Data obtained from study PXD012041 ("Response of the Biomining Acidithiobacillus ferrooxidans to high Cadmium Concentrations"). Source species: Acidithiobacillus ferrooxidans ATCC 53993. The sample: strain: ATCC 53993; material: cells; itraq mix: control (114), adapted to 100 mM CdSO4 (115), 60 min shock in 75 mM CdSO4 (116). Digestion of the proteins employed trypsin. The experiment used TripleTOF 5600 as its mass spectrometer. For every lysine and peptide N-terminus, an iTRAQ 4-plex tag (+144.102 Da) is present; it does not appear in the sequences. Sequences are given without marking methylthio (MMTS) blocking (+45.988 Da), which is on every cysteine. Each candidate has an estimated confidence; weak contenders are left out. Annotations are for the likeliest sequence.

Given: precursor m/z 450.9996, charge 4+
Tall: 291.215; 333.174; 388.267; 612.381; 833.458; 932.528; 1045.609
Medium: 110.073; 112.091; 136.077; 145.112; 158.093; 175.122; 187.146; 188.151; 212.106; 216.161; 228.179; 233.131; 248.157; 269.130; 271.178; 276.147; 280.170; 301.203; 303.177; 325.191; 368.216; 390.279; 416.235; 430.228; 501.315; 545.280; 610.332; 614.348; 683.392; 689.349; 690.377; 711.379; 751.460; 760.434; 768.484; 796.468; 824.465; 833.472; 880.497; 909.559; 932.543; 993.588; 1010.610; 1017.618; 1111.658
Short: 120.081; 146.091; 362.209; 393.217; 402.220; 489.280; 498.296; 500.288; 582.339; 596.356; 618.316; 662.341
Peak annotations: 175.122 [y1]; 612.381 [y5]; 768.484 [y6]; 1010.610 [y8]; 1111.658 [y9]; 276.147 [b1]; 333.174 [b2]; 430.228 [b3]; 158.093 [y1-NH3]; 271.178 [y2-NH3]; 498.296 [y4-NH3]; 751.460 [y6-NH3]; 880.497 [y7-NH3]; 993.588 [y8-NH3]; 248.157 [a1]; 136.077 [Y immonium]
What it could be:
- MGPPYTIERPNILR (confidence 99%)
Modifications: only the fixed ones
Chemical formula: C78[13C]3H133N22[15N]O21S
Monoisotopic mass: 1799.9838 Da
Intensity explained: 30%
Bonds covered: 8 of 13
Measured neutral mass: 1799.969 Da
Order not shown by the fragments: P4-Y5, I7-E8, P10-L13